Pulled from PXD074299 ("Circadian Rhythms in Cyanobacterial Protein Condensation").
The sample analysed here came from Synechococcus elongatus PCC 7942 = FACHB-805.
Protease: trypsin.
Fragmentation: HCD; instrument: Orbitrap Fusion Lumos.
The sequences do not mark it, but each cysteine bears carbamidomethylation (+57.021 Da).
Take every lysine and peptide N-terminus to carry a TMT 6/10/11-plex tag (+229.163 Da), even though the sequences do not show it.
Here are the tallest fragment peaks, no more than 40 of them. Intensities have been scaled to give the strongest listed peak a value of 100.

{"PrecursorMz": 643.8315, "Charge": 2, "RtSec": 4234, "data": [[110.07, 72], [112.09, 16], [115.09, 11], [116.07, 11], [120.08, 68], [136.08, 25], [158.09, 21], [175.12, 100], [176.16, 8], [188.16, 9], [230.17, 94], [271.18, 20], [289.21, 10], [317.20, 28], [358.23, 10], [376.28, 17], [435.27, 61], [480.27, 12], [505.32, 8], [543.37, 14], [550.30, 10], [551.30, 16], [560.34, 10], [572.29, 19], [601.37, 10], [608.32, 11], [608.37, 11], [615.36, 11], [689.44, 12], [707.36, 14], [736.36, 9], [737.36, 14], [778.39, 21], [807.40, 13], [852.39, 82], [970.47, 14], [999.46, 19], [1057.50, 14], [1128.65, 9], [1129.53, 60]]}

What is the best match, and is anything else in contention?
SYAGEN(+0.98)FLR [firm]

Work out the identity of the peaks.
immonium R-NH3 = 112.09, immonium F = 120.08, immonium Y = 136.08, y1-NH3 = 158.09, y1 = 175.12, cleaved tag = 230.17, y2-NH3 = 271.18, a1 = 289.21, b1 = 317.20, y3 = 435.27, b2 = 480.27, y4 = 550.30, b3 = 551.30, b4 = 608.32, y6 = 736.36, b5 = 737.36, y7 = 807.40, b6 = 852.39, y8 = 970.47, b7 = 999.46

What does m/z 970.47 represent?
That peak, m/z 970.47, is y8: the last 8 residues (YAGENFLR), charge 1+.

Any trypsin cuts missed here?
None.

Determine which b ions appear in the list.
b1, b2, b3, b4, b5, b6 and b7.

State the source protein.
Fructose-1,6-bisphosphate aldolase (cbbA, Q8VW88), residues 55 to 63.